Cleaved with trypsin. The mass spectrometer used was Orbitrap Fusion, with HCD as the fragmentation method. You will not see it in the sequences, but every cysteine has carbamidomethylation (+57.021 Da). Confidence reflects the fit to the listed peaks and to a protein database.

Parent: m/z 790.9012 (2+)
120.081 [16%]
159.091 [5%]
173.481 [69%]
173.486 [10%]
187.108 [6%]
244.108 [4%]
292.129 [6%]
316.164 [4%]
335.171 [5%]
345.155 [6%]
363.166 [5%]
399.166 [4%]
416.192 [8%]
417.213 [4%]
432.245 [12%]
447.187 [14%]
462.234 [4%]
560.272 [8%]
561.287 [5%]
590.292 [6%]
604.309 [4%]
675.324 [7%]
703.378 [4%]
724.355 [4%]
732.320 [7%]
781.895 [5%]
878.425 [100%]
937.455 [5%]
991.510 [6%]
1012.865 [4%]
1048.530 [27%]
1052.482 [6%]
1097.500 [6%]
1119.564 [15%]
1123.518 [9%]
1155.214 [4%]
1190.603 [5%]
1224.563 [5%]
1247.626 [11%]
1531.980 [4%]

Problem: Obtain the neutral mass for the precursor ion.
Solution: Using (m/z − 1.00728) × 2, the mass is 1579.788 Da.

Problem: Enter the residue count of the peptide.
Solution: 16 residues in total.

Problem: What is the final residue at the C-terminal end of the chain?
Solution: K (lysine).

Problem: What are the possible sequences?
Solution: VSFGAAGIPGYEIGDK (prob. 0.99)

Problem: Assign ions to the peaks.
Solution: y4 at 432.245; y5 at 561.287; y6 at 724.355; y8 at 878.425; y9 at 991.510; y10 at 1048.530; y11 at 1119.564; y12 at 1190.603; y13 at 1247.626; b2 at 187.108; b5 at 462.234; b7 at 590.292; b8 at 703.378; b3-H2O at 316.164; precursor-H2O(2+) at 781.895; internal SFG at 292.129; internal SFGA at 363.166; internal PGYE at 447.187; internal PGYEI at 560.272; F immonium at 120.081